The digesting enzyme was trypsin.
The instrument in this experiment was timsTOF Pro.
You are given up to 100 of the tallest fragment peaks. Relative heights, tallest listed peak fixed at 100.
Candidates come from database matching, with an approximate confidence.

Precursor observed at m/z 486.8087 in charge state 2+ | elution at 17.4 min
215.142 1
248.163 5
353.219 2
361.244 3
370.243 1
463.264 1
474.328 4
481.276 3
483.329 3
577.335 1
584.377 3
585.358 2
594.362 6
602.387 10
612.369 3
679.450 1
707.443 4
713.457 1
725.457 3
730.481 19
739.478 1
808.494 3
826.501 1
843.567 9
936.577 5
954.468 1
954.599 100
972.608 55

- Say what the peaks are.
  248.16: y2, 361.24: y3, 474.33: y4, 602.39: y5, 730.48: y6, 843.57: y7, 612.37: b5, 725.46: b6, 826.50: b7, 584.38: y5-H2O, 585.36: y5-NH3, 713.46: y6-NH3, 353.22: b3-H2O, 481.28: b4-H2O, 594.36: b5-H2O, 707.44: b6-H2O, 808.49: b7-H2O, 215.14: a2, 972.61: precursor, 370.24: internal LKQ, 483.33: internal LKQL

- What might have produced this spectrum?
  ELKQLITK [very strong]

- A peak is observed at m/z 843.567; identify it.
  That's y7 at m/z 843.567, in other words the last 7 residues (LKQLITK), charge 1+.